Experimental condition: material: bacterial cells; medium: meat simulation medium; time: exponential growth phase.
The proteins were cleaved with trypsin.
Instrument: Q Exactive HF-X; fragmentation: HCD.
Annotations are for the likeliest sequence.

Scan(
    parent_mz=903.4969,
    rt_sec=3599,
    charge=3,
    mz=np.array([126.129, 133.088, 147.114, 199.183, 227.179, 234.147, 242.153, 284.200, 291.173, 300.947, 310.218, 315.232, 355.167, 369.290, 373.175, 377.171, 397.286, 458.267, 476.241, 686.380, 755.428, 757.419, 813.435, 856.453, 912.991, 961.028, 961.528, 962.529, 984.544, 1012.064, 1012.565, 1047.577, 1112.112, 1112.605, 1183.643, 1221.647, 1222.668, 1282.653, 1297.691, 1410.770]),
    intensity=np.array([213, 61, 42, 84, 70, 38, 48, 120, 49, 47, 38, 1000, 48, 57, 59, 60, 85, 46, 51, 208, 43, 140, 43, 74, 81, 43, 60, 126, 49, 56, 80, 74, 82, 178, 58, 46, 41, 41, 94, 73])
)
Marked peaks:
147.114: y1
234.147: y2
1222.668: y11
1410.770: y13
755.428: y14^2
856.453: y16^2
912.991: y17^2
962.529: y18^2
1012.064: y19^2
1047.577: y20^2
1112.112: y21^2
373.175: b4
355.167: b4-H2O
1012.565: y19^2 13C
1112.605: y21^2 13C
Likeliest peptide: IGDSIEAVVISN(+0.98)VTSDKEGVAYLLSK
P(correct): 0.85
Elemental formula: C119H198N28O43
Calculated monoisotopic mass: 2707.4168 Da
Precursor mass error: +19.2 ppm
Explained intensity: 28%
Bonds covered: 12 of 25
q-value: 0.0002
Taxon: Leuconostoc gelidum
Observed mass: 2707.469 Da
Residues whose order the peaks leave open: I1-S4, S11-N12, T14-S15, D16-L24